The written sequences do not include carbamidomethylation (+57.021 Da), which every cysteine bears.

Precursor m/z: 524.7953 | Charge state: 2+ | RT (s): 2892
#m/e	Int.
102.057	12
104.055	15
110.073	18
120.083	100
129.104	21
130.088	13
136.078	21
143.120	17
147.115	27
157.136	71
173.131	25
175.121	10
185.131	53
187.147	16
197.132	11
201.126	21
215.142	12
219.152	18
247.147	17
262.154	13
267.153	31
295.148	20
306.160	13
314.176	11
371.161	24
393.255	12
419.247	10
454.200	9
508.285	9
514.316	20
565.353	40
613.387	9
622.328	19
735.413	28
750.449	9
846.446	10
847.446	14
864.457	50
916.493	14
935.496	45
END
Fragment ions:
147.12: y1
393.26: y3
508.29: y4
622.33: y5
735.41: y6
864.46: y7
935.50: y8
185.13: b2
314.18: b3
129.10: y1-H2O
130.09: y1-NH3
846.45: y7-H2O
157.14: a2
219.15: int. FV-CO
247.15: int. FV
102.06: E immonium
120.08: F immonium
Peptide: LAELNDFVK
How sure: confident
Other possibilities: none
PTMs: none
Formula: C48H77N11O15
Bonds covered: 7 of 8
Measured neutral mass: 1047.576 Da
Residues the ladder does not order: F7-V8

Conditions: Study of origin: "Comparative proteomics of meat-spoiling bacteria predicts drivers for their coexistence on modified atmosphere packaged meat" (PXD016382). Digestion: trypsin. The fragmentation method was HCD, and the measurements were made on Q Exactive HF-X.